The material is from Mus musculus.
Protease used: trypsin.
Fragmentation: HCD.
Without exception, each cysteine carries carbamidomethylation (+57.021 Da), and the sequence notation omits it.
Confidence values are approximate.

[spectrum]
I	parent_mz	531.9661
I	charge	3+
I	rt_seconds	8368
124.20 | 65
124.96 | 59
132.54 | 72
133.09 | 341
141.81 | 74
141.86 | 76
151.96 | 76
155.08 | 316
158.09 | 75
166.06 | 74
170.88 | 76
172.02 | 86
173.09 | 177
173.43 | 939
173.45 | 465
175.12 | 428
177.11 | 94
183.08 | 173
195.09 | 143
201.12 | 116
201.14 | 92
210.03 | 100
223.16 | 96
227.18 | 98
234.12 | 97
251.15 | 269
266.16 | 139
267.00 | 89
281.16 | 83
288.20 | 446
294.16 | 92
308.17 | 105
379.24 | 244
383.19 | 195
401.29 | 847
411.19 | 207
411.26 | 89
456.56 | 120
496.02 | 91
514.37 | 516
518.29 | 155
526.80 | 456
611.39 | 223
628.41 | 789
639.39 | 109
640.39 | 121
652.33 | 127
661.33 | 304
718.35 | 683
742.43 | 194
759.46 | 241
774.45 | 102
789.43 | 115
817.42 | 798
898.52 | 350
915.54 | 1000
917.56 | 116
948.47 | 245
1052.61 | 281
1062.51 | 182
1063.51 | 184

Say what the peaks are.
158.09  y1-NH3
173.09  a2
175.12  y1
183.08  b2-H2O
195.09  internal HG
201.14  y3^2
223.16  internal IH-CO
227.18  internal II
251.15  internal IH
288.20  y2
294.16  internal HGV
308.17  internal IHG
401.29  y3
411.19  b4-H2O
514.37  y4
518.29  y9-NH3^2
526.80  y9^2
611.39  y5-NH3
628.41  y5
661.33  b6-H2O
718.35  b7-H2O
742.43  y6-NH3
759.46  y6
817.42  b8-H2O
898.52  y8-NH3
915.54  y8
948.47  b9-H2O
1052.61  y9
1062.51  b10-H2O
1063.51  b10-H2O 13C

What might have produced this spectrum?
EADIIHGVMNLLIR (almost certain, 99%)

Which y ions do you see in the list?
y1, y2, y3, y4, y5, y6, y8 and y9.

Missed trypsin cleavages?
No missed cleavages.